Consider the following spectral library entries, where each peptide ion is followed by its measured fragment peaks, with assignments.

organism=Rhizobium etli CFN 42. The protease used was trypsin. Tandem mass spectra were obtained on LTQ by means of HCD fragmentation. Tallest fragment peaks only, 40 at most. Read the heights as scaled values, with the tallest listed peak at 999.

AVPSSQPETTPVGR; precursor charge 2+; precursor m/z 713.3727
143.119	96	a2
157.098	41	int VG
171.114	31	b2
175.120	34	y1
178.259	41	?
178.269	39	?
183.077	54	?
185.093	110	int PS
200.104	167	?
216.099	24	int SQ
243.135	23	?
254.115	48	int PSS-H2O
272.126	40	int PSS
289.152	48	?
313.188	24	?
372.190	40	?
382.174	106	?
400.184	253	int PSSQ
428.264	104	y4
428.732	77	y8²⁺
453.211	41	?
529.311	39	y5
570.291	25	b6
619.315	43	y12-H2O²⁺
619.811	47	y12-NH3²⁺
628.320	720	y12²⁺
630.360	57	y6
655.271	32	?
756.319	58	?
759.402	30	y7
856.456	999	y8
857.367	91	?
984.514	68	y9
986.410	127	?
1071.547	141	y10
1097.442	33	?
1115.453	195	?
1158.579	112	y11
1228.538	213	?
1255.633	197	y12
Match confidence: firm

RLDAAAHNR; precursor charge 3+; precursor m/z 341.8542
110.072	490	immonium H
112.088	47	immonium R-NH3
115.087	52	?
157.109	43	y1-H2O
158.093	40	y1-NH3
175.120	281	y1
181.110	33	int AH-CO
192.078	33	?
209.105	126	int AH
213.615	510	y3²⁺
225.172	43	?
249.134	125	y4²⁺
252.111	84	int HN
253.168	62	b2-NH3
255.110	55	?
270.194	105	b2
272.137	212	y2-NH3
284.653	46	y5²⁺
289.164	504	y2
313.237	85	?
368.195	91	?
385.222	999	b3
391.186	41	?
409.196	112	y3-NH3
414.249	84	?
426.223	591	y3
428.264	91	a4
439.233	71	b4-NH3
447.314	43	?
456.259	768	b4
480.234	59	y4-NH3
482.275	41	?
497.261	445	y4
499.302	292	a5
510.270	58	b5-NH3
527.297	477	b5
568.299	106	y5
570.340	294	a6
598.334	208	b6
639.336	34	y6
Match confidence: firm

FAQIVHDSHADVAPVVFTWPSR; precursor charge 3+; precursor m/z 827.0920
120.082	128	immonium F
129.111	124	?
169.135	98	int PV-CO
175.120	100	y1
178.267	205	?
191.119	65	a2
197.130	111	int PV
296.198	66	int PVV
347.173	187	b3
359.205	90	y3
518.257	89	b9²⁺
544.803	95	y9²⁺
545.285	91	y4
553.778	73	b10²⁺
611.289	689	b11²⁺
646.334	157	y5
646.826	145	?
660.823	209	b12²⁺
696.341	179	b13²⁺
715.340	414	?
762.319	92	?
793.403	333	y6
803.445	167	?
892.472	335	y7
944.448	85	?
950.516	71	?
991.546	118	y8
1031.063	94	?
1031.469	202	?
1088.594	999	y9
1106.566	106	?
1118.128	83	?
1124.576	89	?
1159.632	275	y10
1221.571	78	b11
1223.655	67	?
1320.641	85	b12
1337.690	133	?
1373.727	103	y12
1391.677	199	b13
Match confidence: firm

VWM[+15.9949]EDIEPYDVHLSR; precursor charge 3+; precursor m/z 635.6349
127.087	247	?
129.111	293	?
175.120	172	y1
178.258	99	?
178.268	171	?
201.124	102	?
213.088	118	?
258.161	174	a2
277.087	112	?
286.156	179	b2
305.174	222	?
338.185	108	int HLS
375.237	104	y3
388.210	111	?
392.114	168	int M[+15.9949]ED
406.222	191	?
477.296	109	?
487.280	327	?
493.759	432	y8²⁺
505.290	303	?
512.296	177	y4
521.772	135	?
549.275	136	y9-H2O²⁺
588.328	137	?
596.288	102	?
599.298	390	?
600.364	128	?
611.365	148	y5
618.375	177	?
717.371	237	?
724.350	149	?
726.399	150	y6
757.461	113	?
830.456	138	?
985.508	175	?
986.509	999	y8
1099.546	131	?
1100.537	287	?
1115.553	231	y9
1156.578	194	?
Match confidence: firm